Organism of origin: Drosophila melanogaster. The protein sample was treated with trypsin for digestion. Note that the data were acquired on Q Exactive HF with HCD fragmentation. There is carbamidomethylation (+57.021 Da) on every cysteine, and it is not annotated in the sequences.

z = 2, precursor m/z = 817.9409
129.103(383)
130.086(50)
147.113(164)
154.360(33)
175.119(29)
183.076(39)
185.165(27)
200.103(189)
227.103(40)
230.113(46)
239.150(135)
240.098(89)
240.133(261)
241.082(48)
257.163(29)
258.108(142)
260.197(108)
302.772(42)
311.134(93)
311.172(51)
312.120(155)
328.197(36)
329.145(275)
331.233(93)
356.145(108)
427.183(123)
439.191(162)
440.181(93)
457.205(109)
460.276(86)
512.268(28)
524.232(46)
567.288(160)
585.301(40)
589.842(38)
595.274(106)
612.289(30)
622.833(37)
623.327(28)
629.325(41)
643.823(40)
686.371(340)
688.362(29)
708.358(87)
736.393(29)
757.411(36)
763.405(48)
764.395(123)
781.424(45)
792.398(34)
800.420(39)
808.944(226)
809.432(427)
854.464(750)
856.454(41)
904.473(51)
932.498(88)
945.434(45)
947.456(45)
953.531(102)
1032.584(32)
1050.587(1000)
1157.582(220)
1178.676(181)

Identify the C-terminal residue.
Lysine, K.

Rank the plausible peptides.
QEAQKPVPAPEEAIK
Posterior probability: 0.99

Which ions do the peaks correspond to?
y1 +K = 147.11 | y2 +I = 260.20 | y3 +A = 331.23 | y4 +E = 460.28 | y6 +PE = 686.37 | y7 +A = 757.41 | y8 +P = 854.46 | y9 +V = 953.53 | y10 +P = 1050.59 | y11 +K = 1178.68 | y11(2+) = 589.84 | b2 +QE = 258.11 | b3 +A = 329.15 | b4 +Q = 457.21 | b5 +K = 585.30 | b7 +PV = 781.42 | y1-H2O = 129.10 | y1-NH3 = 130.09 | y10-H2O = 1032.58 | b2-H2O = 240.10 | b2-NH3 = 241.08 | b3-H2O = 311.13 | b3-NH3 = 312.12 | b4-H2O = 439.19 | b4-NH3 = 440.18 | b5-H2O = 567.29 | b7-H2O = 763.41 | b7-NH3 = 764.40 | b11-H2O = 1157.58 | b12-H2O(2+) = 643.82 | a2 = 230.11 | parent-H2O(2+) = 808.94 | parent-NH3(2+) = 809.43 | int. AQ = 200.10 | int. PE = 227.10 | int. QK = 257.16 | int. AQK = 328.20 | int. PEE = 356.15 | int. APEE = 427.18 | int. PAPEE = 524.23 | int. PAPEEA = 595.27

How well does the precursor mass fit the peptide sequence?
The calculated m/z comes out at 817.9410, for an error of -0.2 ppm.